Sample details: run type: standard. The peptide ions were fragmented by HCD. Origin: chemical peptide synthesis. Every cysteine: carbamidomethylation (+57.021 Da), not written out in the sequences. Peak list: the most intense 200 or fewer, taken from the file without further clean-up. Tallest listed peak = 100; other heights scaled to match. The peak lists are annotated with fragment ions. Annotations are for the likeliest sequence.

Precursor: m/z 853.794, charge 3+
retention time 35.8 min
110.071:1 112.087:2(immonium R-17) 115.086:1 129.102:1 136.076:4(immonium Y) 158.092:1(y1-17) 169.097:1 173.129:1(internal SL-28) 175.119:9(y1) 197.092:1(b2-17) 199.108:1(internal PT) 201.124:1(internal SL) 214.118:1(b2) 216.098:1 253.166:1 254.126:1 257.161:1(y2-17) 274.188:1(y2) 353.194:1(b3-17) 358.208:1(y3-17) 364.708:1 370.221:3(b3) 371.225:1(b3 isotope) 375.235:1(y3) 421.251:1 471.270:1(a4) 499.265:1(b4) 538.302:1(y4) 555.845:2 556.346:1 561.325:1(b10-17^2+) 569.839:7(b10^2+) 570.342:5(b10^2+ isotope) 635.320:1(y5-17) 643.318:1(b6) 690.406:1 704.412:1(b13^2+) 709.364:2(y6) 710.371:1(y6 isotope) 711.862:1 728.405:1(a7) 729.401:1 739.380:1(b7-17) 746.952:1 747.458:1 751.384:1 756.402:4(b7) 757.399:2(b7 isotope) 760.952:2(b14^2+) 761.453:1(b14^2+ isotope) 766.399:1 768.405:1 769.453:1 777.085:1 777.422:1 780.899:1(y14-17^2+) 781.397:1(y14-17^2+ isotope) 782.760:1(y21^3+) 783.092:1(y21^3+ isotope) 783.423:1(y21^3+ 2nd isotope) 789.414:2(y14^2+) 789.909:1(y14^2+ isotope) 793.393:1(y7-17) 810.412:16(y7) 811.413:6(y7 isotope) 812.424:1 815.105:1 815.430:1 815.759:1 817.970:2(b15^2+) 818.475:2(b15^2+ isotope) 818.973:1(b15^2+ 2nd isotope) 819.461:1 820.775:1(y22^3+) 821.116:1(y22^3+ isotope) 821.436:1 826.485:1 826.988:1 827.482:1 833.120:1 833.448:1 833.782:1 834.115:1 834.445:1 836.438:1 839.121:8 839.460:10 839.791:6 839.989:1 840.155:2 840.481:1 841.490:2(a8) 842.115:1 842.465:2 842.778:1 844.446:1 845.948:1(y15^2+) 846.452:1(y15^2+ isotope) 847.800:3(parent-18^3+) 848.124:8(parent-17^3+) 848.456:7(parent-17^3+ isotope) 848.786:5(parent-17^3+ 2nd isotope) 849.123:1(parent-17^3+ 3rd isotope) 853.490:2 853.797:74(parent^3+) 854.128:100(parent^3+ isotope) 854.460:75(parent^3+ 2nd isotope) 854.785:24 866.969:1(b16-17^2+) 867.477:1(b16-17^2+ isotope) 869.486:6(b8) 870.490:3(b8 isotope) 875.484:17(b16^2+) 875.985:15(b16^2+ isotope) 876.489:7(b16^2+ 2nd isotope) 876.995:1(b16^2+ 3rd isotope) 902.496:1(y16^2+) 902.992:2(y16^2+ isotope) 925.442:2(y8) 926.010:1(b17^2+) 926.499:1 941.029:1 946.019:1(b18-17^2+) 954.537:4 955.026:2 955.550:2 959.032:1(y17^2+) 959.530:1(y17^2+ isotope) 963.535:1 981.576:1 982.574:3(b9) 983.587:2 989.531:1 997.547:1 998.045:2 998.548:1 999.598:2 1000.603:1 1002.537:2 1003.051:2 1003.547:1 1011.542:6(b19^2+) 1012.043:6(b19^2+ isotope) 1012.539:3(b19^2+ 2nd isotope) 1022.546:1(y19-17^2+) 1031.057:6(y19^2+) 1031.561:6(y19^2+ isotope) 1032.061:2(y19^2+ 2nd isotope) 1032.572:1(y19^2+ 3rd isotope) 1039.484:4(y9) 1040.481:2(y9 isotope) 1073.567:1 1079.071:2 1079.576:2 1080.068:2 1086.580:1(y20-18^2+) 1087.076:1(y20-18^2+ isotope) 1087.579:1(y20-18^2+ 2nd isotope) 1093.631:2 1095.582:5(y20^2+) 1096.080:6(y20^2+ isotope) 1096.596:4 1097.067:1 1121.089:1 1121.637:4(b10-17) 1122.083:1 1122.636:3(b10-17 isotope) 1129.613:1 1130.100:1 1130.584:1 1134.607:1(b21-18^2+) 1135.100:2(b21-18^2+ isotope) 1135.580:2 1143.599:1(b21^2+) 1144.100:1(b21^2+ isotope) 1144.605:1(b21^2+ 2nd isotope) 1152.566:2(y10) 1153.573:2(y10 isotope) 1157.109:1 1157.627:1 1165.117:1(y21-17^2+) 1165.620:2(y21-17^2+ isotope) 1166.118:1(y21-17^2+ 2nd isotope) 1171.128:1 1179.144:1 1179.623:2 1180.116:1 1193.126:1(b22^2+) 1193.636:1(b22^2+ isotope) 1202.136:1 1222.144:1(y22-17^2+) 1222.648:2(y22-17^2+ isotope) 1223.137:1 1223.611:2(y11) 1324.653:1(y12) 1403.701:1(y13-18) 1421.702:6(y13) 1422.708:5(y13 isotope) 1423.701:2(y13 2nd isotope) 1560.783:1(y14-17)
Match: VNREGSLLIRPTALNDTGNYTVR (confident, 99%)
Modifications: none | Calculated monoisotopic mass: 2558.3565 Da | Share of listed intensity explained: 78% | Order not shown by the fragments: G5-S6, G18-N19